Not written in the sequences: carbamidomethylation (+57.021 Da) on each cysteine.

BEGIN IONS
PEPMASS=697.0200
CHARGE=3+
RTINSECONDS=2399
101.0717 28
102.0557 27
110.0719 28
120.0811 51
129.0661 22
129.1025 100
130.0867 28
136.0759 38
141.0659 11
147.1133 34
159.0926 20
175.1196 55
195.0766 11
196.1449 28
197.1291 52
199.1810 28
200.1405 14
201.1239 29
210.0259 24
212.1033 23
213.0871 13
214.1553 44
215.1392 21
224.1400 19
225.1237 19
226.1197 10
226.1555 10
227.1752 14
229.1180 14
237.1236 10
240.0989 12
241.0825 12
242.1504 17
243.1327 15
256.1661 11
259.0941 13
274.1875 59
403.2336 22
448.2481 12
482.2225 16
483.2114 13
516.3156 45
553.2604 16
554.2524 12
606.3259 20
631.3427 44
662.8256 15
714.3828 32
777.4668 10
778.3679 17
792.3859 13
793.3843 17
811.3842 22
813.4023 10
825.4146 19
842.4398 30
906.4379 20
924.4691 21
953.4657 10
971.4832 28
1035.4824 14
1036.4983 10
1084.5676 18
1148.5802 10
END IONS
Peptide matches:
  QLEEAKELLEQM[Oxidation]DLEVR | confident, 99%
Calculated mass: 2088.0409 Da | Precursor mass error: -1.3 ppm | Intensity explained: 42% | Bond coverage: 8 of 16 | From protein: Vesicle transport through interaction with t-SNAREs homolog 1A (VTI1A, Q96AJ9) | Position in protein: 44-60 | Species: Homo sapiens | Measured neutral mass: 2088.038 Da | Stretches of unproven order: Q1-L2, E3-L9, Q11-M12
Ion assignments: 101.0717 [a1], 102.0557 [imm. E], 175.1196 [y1], 214.1553 [a2], 224.1400 [b2-H2O], 225.1237 [b2-NH3], 242.1504 [b2], 274.1875 [y2], 403.2336 [y3], 482.2225 [b4-H2O], 483.2114 [b4-NH3], 516.3156 [y4], 553.2604 [b5-H2O], 554.2524 [b5-NH3], 631.3427 [y5], 714.3828 [y6-CH4SO], 811.3842 [b7-NH3], 842.4398 [y7-CH4SO], 906.4379 [y7], 924.4691 [y15++], 971.4832 [y8-CH4SO], 1035.4824 [y8], 1084.5676 [y9-CH4SO]

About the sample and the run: Derived from Homo sapiens. Sample details: material: ejaculated spermatozoa. The proteins had been digested by trypsin. Ion dissociation was performed by HCD.